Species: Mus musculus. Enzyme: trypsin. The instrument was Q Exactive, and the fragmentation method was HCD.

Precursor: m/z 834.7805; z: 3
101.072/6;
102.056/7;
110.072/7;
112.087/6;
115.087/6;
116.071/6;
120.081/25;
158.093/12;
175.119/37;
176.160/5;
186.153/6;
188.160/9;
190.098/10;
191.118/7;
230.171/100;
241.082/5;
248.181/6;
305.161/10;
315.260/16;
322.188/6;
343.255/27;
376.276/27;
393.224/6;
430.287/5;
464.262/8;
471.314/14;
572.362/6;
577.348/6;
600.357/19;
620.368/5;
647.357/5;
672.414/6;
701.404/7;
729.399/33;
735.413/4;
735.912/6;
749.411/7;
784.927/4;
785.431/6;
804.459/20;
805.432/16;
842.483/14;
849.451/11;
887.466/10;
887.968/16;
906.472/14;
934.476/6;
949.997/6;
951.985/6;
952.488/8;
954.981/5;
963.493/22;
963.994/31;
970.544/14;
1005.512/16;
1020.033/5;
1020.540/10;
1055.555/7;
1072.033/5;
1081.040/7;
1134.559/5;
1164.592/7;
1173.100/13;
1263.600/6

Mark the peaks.
y1 = 175.119, y2 = 322.188, y3 = 393.224, y4 = 464.262, y5 = 577.348, y7 = 805.432, y8 = 934.476, y9 = 1005.512, y10 = 1134.559, y11 = 1263.600, y15++ = 887.466, y16++ = 951.985, b1 = 343.255, b2 = 471.314, b3 = 600.357, b4 = 729.399, b5 = 842.483, b6 = 970.544, b8++ = 620.368, b10++ = 749.411, b11++ = 784.927, b12++ = 849.451, b13++ = 906.472, b14++ = 963.493, b15++ = 1020.033, b16++ = 1055.555, y1-NH3 = 158.093, y2-NH3 = 305.161, y18-NH3++ = 1072.033, b14-NH3++ = 954.981, a1 = 315.260, a3 = 572.362, a4 = 701.404, Q immonium = 101.072, E immonium = 102.056, R-NH3 immonium = 112.087, F immonium = 120.081, cleaved tag = 230.171, b11++ M+1 = 785.431, y15++ M+1 = 887.968, y16++ M+1 = 952.488, b14++ M+1 = 963.994, b15++ M+1 = 1020.540

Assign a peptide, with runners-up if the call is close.
#1 (tmt)-LQEEIQLREEAENNLAAFR | near certain

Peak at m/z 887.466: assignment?
The signal at m/z 887.466 corresponds to y15++, namely the last 15 residues (IQLREEAENNLAAFR), charge 2+.

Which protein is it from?
Desmin (Des, P31001), residues 193 to 211.